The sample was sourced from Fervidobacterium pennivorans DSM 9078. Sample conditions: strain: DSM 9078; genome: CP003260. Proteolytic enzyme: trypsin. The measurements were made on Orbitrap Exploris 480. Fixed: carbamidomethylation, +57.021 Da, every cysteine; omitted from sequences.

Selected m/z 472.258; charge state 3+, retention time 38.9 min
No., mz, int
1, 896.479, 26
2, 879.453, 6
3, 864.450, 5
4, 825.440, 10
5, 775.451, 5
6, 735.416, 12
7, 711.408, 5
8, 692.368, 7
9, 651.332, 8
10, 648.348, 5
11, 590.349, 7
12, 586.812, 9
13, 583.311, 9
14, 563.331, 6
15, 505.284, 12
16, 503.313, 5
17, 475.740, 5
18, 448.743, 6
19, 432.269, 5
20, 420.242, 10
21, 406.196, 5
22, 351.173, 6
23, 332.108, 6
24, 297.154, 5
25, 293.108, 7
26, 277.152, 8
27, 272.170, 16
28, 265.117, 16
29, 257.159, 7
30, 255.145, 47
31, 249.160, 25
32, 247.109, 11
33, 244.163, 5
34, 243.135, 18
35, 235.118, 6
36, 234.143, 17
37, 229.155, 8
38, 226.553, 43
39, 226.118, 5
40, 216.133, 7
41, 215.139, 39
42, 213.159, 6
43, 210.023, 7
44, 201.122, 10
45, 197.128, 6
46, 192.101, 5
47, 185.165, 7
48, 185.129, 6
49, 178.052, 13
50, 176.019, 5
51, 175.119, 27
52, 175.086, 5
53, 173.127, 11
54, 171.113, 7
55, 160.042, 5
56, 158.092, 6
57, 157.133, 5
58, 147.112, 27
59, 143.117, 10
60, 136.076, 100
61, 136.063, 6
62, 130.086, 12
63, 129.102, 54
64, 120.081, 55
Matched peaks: 129.102 y_1-H2O, 130.086 y_1-NH3, 136.076 immonium Y, 147.112 y_1, 215.139 a_2, 216.133 y_2-H2O, 234.143 y_2, 243.135 b_2, 406.196 b_3, 420.242 y_4, 448.743 y_8++, 505.284 y_9++, 583.311 y_5, 586.812 y_10++, 651.332 y_11++, 711.408 y_6, 825.440 y_7, 879.453 y_8-NH3, 896.479 y_8
Candidate: LEYLANKYSVSK (0.99)
Elemental formula: C65H103N15O20
Theoretical neutral mass: 1413.7504 Da
Intensity explained: 44%
Cleavages seen: 10 of 11
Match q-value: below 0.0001
From protein: Oxidoreductase (Ferpe_1732, H9UE42)
Taxon: Fervidobacterium pennivorans
Neutral mass: 1413.752 Da